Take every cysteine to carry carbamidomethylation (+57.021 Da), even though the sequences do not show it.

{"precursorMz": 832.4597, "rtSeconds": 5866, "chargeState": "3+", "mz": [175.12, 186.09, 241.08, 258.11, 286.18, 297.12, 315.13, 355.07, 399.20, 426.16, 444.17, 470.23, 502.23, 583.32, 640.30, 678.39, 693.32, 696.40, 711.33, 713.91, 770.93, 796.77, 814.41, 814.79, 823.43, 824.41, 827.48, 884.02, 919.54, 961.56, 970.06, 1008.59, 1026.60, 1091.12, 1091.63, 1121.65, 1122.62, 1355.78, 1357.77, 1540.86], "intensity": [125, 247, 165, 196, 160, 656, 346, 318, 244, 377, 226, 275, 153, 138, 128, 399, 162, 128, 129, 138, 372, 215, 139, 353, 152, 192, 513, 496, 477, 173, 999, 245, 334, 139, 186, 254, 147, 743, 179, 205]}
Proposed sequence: EGQELTALLNAPHIQALLLAHDK, confident
Modified residues: none; Formula: C111H183N31O34; Calculated mass: 2494.3544 Da; Mass error: +1.2 ppm; Cleavages seen: 14 of 22; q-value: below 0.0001; Protein: Protein PALS1 (Pals1, Q9JLB2); Protein positions: 204-226; Neutral mass: 2494.357 Da
Fragment matches:
970.06,y18^2
1355.78,y12
297.12,b3-18
827.48,y15^2
884.02,y16^2
919.54,y17^2
678.39,y12^2
426.16,b4-18
770.93,y14^2
315.13,b3
1026.60,y19^2
470.23,y4
186.09,internal GQ
1008.59,y9
399.20,y3
444.17,b4
1540.86,y14
258.11,internal QE
824.41,b8-18
286.18,internal LTA
1091.12,y20^2
713.91,y13^2
583.32,y5
711.33,b7-18
640.30,b6-18
696.40,y6

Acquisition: This sample is of Mus musculus origin. Sample conditions: strain: C57BL/6; material: jejunum enterocytes. Proteins were digested with trypsin. Fragmentation mode: HCD.